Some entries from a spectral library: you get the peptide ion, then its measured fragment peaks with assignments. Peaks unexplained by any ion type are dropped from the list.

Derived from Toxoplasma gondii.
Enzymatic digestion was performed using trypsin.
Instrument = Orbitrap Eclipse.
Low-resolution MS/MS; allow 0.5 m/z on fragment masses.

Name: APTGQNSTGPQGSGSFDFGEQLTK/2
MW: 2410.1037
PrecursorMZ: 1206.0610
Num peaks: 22
120.1 31 immonium F
129.1 32 y1-H2O
141.1 43 a2
147.1 40 y1
169.2 26 b2
248.2 59 y2
361.3 56 y3
455.3 44 b5
489.3 60 y4
552.3 37 b6-NH3
569.3 54 b6
639.3 26 b7-NH3
656.3 29 b7
675.4 98 y6
739.4 36 b8-H2O
757.4 30 b8
799.6 33 y15^2
814.5 27 b9
822.5 100 y7
937.5 41 y8
1372.7 47 y13
1654.8 28 y16
Estimated probability: 99%